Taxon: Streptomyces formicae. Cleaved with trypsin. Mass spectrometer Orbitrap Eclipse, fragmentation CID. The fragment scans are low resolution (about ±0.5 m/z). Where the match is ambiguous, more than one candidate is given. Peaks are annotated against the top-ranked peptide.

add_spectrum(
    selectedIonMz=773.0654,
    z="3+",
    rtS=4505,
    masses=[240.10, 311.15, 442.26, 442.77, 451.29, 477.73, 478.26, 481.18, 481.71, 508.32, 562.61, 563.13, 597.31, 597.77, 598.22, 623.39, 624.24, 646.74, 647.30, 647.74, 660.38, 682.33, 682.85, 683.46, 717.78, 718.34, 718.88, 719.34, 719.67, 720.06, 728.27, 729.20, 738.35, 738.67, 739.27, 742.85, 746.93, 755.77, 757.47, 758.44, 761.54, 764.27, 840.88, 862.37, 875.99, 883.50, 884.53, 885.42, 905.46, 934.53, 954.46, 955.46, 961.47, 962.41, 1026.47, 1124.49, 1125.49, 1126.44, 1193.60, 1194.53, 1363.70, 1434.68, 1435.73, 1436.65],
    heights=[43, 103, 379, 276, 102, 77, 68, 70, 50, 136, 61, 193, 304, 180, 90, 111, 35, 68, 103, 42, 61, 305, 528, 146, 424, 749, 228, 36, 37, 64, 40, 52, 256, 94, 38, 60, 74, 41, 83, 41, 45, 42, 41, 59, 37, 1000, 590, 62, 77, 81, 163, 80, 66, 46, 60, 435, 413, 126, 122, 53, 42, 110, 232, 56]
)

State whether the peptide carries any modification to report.
Yes, list a TMTpro tag on the N-terminus, oxidation on M2 and a TMTpro tag on K16.

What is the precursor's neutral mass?
It is 2316.174 Da, since (m/z − 1.00728) × 3 gives that value.

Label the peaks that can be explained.
* 451.29 = y1
* 508.32 = y2
* 623.39 = y3
* 883.50 = y5
* 442.26 = y5²⁺
* 954.46 = y6
* 477.73 = y6²⁺
* 1193.60 = y9
* 597.31 = y9²⁺
* 961.47 = b6
* 1124.49 = b7
* 647.30 = b9²⁺
* 1363.70 = b10
* 682.33 = b10²⁺
* 1434.68 = b11
* 718.34 = b11²⁺
* 905.46 = b14²⁺
* 757.47 = b12-H2O²⁺ or b4
* 624.24 = y3 M+1
* 884.53 = y5 M+1
* 955.46 = y6 M+1
* 1194.53 = y9 M+1

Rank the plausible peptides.
(+304.21)-AM(+15.99)YAFGYPAAAPYDGK(+304.21) (prob. 99%)